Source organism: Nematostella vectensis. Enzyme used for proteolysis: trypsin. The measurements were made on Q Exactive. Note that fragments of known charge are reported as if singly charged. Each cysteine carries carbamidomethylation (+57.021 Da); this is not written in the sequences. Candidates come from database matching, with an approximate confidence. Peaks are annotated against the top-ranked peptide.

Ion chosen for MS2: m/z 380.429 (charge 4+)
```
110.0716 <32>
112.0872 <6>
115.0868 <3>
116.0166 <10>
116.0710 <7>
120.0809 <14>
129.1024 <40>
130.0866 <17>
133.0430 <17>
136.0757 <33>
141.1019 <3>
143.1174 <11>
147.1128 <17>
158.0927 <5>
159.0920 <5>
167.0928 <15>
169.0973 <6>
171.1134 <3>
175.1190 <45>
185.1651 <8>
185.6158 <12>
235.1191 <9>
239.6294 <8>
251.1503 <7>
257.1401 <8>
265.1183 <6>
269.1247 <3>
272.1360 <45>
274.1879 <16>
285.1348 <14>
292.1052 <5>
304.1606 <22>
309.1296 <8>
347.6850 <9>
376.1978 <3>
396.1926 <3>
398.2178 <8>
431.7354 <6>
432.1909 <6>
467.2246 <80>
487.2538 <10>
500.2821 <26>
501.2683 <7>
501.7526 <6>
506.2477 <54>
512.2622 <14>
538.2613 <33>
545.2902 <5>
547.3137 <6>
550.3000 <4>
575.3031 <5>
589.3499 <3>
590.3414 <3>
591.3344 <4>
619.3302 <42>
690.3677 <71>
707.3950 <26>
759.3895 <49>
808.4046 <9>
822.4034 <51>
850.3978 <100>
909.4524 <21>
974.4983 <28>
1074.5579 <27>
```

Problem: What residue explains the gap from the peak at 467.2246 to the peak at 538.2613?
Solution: Spacing 71.0367 -> alanine (A), residue mass 71.0371.

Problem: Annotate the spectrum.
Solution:
imm(H) 110.0716
imm(R-NH3) 112.0872
imm(C(cam)) 133.0430
imm(Y) 136.0757
y1-NH3 158.0927
y1 175.1190
internal-PH 235.1191
internal-HL 251.1503
b2 272.1360
y2 304.1606
y3 467.2246
b4 506.2477
y4 538.2613
a5 591.3344
b5 619.3302
b6 690.3677
a7 822.4034
b7 850.3978

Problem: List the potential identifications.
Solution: RDPHLACMAYER
Est. probability: 99%

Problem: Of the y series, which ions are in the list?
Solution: y1, y2, y3 and y4.